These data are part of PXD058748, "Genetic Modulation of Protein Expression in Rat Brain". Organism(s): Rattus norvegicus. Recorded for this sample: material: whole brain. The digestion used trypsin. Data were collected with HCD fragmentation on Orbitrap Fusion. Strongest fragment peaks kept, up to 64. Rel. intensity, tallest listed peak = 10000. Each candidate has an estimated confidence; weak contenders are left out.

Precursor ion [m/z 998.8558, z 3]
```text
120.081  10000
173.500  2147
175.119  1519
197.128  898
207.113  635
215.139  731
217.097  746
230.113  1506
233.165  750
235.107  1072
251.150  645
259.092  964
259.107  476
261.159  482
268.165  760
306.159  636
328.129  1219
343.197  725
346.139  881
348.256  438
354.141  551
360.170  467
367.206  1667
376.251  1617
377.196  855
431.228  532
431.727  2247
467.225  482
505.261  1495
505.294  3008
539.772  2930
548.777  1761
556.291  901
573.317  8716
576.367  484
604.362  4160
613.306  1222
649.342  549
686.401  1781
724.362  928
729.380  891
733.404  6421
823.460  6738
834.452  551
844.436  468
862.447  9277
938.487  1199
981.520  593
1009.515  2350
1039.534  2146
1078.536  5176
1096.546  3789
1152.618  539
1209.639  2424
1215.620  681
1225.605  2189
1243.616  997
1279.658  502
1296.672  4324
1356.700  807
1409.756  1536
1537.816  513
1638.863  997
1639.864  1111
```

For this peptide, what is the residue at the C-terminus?
It is arginine (R).

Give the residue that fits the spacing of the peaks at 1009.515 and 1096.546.
The observed gap, 87.031, agrees with the residue mass of serine (S), 87.032.

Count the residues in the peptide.
24 residues long.

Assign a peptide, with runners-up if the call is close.
[TMTpro]-AEVEEFSFITQLSGLTDHLPVAMR
Confidence: 99%

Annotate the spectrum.
120.081,immonium F
175.119,y1
197.128,internal PV
207.113,internal FS-CO
215.139,internal IT
217.097,internal FS-H2O
230.113,internal TQ
233.165,internal FI-CO
235.107,internal FS
251.150,internal HL
259.092,internal EE
261.159,internal FI
268.165,internal PVA
306.159,y2
343.197,internal ITQ
348.256,a1
354.141,internal TDH
360.170,y3-NH3
376.251,b1
377.196,y3
467.225,internal LTDH
505.294,b2
556.291,y5-NH3
573.317,y5
576.367,a3
604.362,b3
686.401,y6
733.404,b4
823.460,y7
834.452,a5
844.436,b5-H2O
862.447,b5
938.487,y8
981.520,a6
1009.515,b6
1039.534,y9
1078.536,b7-H2O
1096.546,b7
1152.618,y10
1209.639,y11
1215.620,a8
1225.605,b8-H2O
1243.616,b8
1296.672,y12
1356.700,b9
1409.756,y13
1537.816,y14
1638.863,y15
1639.864,y15 iso1

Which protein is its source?
Sphingomyelin phosphodiesterase 3 (Smpd3, O35049), residues 622 to 645.